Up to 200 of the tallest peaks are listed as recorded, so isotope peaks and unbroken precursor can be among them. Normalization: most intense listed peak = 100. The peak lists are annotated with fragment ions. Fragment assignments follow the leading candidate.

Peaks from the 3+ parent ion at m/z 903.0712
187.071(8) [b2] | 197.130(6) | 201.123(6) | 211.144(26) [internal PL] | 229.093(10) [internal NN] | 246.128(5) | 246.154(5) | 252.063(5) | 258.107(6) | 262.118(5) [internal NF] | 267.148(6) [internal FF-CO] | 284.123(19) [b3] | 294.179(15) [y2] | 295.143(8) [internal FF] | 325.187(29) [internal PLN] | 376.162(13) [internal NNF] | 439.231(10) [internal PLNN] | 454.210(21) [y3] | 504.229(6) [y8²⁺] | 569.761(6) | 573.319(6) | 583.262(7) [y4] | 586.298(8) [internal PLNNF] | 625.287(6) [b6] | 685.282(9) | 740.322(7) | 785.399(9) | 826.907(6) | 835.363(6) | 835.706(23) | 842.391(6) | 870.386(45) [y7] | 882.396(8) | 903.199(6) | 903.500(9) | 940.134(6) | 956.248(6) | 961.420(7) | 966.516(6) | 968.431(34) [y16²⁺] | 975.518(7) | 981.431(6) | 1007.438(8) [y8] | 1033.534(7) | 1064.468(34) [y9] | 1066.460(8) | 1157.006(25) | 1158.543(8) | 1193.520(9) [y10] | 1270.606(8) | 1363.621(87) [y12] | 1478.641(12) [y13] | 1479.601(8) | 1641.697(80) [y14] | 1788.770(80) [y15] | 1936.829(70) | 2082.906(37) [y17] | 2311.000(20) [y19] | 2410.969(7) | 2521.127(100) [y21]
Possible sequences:
1. DAPLNNFFFYDGLEGHGMVEC(cam)FK (0.99)
Modified residues: carbamidomethylation on C21
Calculated mass: 2706.1883 Da
Precursor mass error: +1.3 ppm
Explained intensity: 70%
Protein match: SUMO-activating enzyme subunit 1 (NEMVEDRAFT_v1g80438, A7RG90)
Position in protein: 320-342
Organism: Nematostella vectensis
Measured neutral mass: 2706.192 Da
Stretches of unproven order: D1-A2, G12-L13, G17-V19, F22-K23

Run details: The origin of the sample is Nematostella vectensis. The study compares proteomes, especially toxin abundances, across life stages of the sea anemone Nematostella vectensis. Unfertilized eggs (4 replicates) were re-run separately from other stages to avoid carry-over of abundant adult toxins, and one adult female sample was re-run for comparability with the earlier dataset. For digestion, trypsin was used. Measured on Q Exactive. Note that fragments of known charge are reported as if singly charged.